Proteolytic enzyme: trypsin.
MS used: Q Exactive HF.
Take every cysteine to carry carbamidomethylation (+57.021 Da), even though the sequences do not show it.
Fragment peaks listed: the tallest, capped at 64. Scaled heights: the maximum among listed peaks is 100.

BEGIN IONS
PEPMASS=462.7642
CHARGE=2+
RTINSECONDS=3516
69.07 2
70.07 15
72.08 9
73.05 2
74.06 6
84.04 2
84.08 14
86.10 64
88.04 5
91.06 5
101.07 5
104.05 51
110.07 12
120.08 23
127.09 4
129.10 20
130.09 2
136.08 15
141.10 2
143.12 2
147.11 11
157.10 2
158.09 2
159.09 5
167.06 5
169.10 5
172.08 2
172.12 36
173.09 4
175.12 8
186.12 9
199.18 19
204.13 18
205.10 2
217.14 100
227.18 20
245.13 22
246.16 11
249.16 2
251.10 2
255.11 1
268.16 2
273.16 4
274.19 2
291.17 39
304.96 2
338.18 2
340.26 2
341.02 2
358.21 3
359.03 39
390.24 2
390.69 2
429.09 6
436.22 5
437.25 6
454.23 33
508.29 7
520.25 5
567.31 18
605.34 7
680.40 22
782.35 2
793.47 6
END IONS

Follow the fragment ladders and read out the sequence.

The uncharged mass of the precursor at m/z 462.7642 (2+) is 923.514 Da.

y ions, from the C-terminus, starting at water plus a proton (19.018):
y1 147.11: +128.09 = K
y2 204.13: +57.02 = G
y3 291.17: +87.04 = S
y4 454.23: +163.06 = Y
y5 567.31: +113.08 = L/I
y6 680.40: +113.09 = L/I
y7 793.47: +113.07 = L/I
Delta mass, final y ion to intact peptide (MH+): 131.05 = M

b-ion ladder, read starting at the N-terminus, from a single proton (1.007):
b2 245.13: +244.12 = possibly F + P, or L/I + M
b3 358.21: +113.08 = L/I

Calculated mass 923.515 Da; matched peptide MLLLYSGK. These steps cannot tell L from I.

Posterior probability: 0.99
Peak labels: immonium K-NH3 84.08, immonium L/I 86.10, immonium M 104.05, y1-H2O 129.10, y1-NH3 130.09, immonium Y 136.08, y1 147.11, y2-H2O 186.12, internal LL-CO 199.18, y2 204.13, a2 217.14, internal LL 227.18, b2 245.13, internal YS 251.10, y3-H2O 273.16, y3 291.17, internal LLL 340.26, b3 358.21, internal LLY 390.24, y4-H2O 436.22, y4 454.23, y5 567.31, y6 680.40, y7 793.47
Probable co-eluting peptide: DRTFFDPAVYR (3+), giving y1 175.12, y3 437.25, y4 508.29, b4 520.25, y5 605.34, b6 782.35